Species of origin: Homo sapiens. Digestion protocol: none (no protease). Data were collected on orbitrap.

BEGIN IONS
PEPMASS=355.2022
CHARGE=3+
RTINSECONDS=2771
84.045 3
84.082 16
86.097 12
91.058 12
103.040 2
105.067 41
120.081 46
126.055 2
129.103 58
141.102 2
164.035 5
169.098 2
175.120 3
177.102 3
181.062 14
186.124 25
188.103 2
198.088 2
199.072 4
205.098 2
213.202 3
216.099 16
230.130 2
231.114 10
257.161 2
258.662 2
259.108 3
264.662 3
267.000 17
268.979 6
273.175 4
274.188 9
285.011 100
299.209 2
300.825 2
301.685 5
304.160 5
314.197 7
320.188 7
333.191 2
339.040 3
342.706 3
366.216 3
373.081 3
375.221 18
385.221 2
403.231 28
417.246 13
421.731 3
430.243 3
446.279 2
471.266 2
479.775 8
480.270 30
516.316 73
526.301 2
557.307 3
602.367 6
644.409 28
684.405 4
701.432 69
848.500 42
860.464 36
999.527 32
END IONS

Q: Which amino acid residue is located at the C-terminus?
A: That is valine (V).

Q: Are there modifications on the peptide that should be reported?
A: No.

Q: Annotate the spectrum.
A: imm(E-H2O) = 84.045; imm(K-NH3) = 84.082; imm(L/I) = 86.097; imm(F) = 120.081; FG-CO internal = 177.102; GK internal = 186.124; a2 = 188.103; b2-H2O = 198.088; b2-NH3 = 199.072; FG internal = 205.098; b2 = 216.099; y2-NH3 = 257.161; y4++ = 258.662; y2 = 274.188; GKL internal = 299.209; y5-NH3++ = 314.197; FGK internal = 333.191; y6-NH3++ = 342.706; y3-H2O = 385.221; y3 = 403.231; FGKL internal = 446.279; y8-H2O++ = 479.775; y8-NH3++ = 480.270; y4 = 516.316; y5 = 644.409; y6-NH3 = 684.405; y6 = 701.432; y7 = 848.500

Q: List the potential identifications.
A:
1. SQFGKLERV | 0.99

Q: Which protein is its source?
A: Heterogeneous nuclear ribonucleoprotein Q (SYNCRIP, O60506), residues 359 to 367.

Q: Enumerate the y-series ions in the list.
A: y2, y3, y4, y5, y6 and y7.